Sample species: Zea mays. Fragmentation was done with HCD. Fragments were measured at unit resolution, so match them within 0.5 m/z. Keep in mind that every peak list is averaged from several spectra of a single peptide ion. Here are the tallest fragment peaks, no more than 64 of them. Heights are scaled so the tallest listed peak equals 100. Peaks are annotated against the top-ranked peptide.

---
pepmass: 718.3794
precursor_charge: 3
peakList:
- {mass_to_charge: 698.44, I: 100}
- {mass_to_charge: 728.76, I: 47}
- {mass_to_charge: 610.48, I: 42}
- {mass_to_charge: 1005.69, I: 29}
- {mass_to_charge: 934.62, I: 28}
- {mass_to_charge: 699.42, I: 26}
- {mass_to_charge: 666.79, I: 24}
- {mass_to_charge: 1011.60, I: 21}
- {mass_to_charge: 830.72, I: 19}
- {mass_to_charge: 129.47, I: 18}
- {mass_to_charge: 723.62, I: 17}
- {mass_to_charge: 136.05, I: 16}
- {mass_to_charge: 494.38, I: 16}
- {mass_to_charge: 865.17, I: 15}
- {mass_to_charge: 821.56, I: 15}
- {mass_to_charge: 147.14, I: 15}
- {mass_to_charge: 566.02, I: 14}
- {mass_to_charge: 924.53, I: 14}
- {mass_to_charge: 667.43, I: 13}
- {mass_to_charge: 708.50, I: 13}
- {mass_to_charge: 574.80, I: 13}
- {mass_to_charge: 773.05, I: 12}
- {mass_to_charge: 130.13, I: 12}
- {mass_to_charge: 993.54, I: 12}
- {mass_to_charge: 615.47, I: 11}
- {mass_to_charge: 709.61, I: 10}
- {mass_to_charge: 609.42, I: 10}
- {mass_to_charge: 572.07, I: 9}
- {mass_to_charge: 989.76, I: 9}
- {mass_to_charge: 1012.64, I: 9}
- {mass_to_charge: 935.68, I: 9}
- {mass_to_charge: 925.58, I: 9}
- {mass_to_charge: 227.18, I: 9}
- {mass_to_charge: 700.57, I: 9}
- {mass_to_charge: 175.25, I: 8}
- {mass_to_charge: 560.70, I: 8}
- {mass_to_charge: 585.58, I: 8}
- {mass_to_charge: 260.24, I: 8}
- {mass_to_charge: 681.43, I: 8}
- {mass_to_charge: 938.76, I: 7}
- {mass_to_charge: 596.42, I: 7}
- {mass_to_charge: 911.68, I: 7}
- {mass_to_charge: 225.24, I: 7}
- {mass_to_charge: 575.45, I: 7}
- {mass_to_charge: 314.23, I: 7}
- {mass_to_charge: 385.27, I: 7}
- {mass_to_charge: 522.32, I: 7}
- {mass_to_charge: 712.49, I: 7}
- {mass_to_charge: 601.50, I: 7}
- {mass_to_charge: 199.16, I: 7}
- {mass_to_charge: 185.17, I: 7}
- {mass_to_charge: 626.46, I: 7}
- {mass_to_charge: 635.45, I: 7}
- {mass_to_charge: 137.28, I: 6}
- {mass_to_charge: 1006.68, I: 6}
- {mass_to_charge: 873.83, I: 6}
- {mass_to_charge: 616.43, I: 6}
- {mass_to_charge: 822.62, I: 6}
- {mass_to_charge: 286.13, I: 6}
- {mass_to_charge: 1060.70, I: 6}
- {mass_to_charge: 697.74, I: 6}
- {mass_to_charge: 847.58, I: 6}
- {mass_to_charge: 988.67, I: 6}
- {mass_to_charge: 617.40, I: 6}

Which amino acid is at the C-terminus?
K, lysine.

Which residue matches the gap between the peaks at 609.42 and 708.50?
Peak-to-peak difference 99.08; matches valine (V), residue mass 99.07.

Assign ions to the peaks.
698.44 b6+, 728.76 y13++, 610.48 b11++, 1005.69 y9+, 934.62 y8+, 699.42 b6+ isotope, 666.79 b12++ or y18+++, 1011.60 b9+, 830.72 b15++, 723.62 b13++, 494.38 y4+, 865.17 b16-H2O++, 821.56 y7+, 147.14 y1+, 566.02 b10-H2O++, 924.53 b8+, 708.50 y6+, 574.80 b10++, 773.05 b14++, 130.13 y1-NH3+, 993.54 b9-H2O+, 615.47 y11++, 609.42 y5+, 572.07 y10++, 1012.64 b9+ isotope, 935.68 y8+ isotope, 925.58 b8+ isotope, 260.24 y2+, 681.43 b6-NH3+, 385.27 b3+, 712.49 prec-H2O+++, 601.50 b11-H2O++, 1006.68 y9+ isotope, 822.62 y7+ isotope, 286.13 b2+, 988.67 y9-NH3+

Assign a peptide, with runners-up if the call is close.
REVPTDPESHALLVDSFLK - 0.99